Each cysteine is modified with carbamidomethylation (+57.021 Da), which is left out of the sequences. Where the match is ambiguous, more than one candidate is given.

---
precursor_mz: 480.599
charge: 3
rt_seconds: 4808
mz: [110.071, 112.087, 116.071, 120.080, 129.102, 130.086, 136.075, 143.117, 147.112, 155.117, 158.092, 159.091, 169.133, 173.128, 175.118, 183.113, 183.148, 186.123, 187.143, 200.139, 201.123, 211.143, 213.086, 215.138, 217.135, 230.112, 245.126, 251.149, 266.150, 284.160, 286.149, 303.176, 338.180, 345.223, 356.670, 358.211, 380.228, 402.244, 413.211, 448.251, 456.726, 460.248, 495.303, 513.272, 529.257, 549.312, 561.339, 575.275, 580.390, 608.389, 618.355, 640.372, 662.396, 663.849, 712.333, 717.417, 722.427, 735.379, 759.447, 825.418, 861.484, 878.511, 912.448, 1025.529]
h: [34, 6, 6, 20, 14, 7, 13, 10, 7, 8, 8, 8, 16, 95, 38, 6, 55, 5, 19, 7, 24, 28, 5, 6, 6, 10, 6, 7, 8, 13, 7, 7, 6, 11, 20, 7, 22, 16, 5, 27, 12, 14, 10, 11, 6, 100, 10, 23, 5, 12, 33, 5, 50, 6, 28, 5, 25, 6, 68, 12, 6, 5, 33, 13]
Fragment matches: y1 at 175.118 | y3 at 345.223 | y4 at 460.248 | y5 at 575.275 | y6 at 712.333 | y6^2 at 356.670 | y7 at 825.418 | y7^2 at 413.211 | y8 at 912.448 | y8^2 at 456.726 | y9 at 1025.529 | y9^2 at 513.272 | y12^2 at 663.849 | b2 at 201.123 | y1-17 at 158.092 | b2-18 at 183.113 | b3-18 at 284.160 | a2 at 173.128 | SLH internal at 338.180 | imm. H at 110.071 | imm. R-17 at 112.087
Candidate peptides:
* LSTLLSLHDDVAR - very high, 99%
Modifications: none | Molecular formula: C62H106N18O21 | Calculated mass: 1438.7780 Da | From protein: PDP (MEDL_41811, A0A8S3TES0) | Protein positions: 140-152 | Taxon: Mytilus edulis | Precursor neutral mass: 1438.775 Da

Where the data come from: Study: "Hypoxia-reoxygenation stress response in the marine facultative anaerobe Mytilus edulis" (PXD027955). The biological source of the sample is Mytilus edulis. Sample details: material: digestive gland mitochondria; extract: phosphoprotein enrichment; treatment: hypoxia-reoxygenation (10 min anoxia, 15 min reoxygenation). Digestion of the proteins employed trypsin. MS instrument: Q Exactive.